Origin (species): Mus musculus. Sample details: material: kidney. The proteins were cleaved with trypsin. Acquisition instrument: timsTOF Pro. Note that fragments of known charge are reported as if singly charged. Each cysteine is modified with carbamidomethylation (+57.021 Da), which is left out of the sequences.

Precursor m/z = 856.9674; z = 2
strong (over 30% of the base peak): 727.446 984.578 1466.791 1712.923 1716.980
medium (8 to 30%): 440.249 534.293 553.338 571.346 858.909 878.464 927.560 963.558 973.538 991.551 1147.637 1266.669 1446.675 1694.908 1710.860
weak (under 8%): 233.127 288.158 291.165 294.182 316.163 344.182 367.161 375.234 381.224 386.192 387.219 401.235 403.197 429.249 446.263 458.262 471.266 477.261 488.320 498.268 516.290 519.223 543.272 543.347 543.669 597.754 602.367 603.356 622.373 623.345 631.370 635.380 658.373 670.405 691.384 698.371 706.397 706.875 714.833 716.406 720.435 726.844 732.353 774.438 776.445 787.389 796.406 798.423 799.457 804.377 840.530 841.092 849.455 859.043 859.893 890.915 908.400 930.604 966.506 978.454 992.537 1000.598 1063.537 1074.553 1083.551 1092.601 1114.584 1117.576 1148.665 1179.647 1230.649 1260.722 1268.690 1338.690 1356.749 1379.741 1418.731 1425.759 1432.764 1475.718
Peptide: VFSLSSEFK[hydroxyisobutyryl]NITVR
Probability: 90%
Competing matches: none
Monoisotopic mass: 1711.9145 Da
Matched intensity: 30%
Cleavages seen: 9 of 13
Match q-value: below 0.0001
Protein match: U5 small nuclear ribonucleoprotein 200 kDa helicase (Snrnp200, Q6P4T2)
Neutral mass: 1711.920 Da
Order not shown by the fragments: V1-F2, F8-K9, T12-R14
Peak identities: parent = 1712.923, y12 = 1466.791, y10 = 1266.669, y7 = 963.558, b5 = 534.293, y8 = 1092.601, b5-H2O = 516.290, b7-H2O = 732.353, y5 = 602.367, y3 = 375.234, y4 = 488.320, b11 = 1338.690, y9 = 1179.647, y6-NH3 = 799.457, b3-H2O = 316.163, y13-H2O++ = 798.423, b4-H2O = 429.249, y11 = 1379.741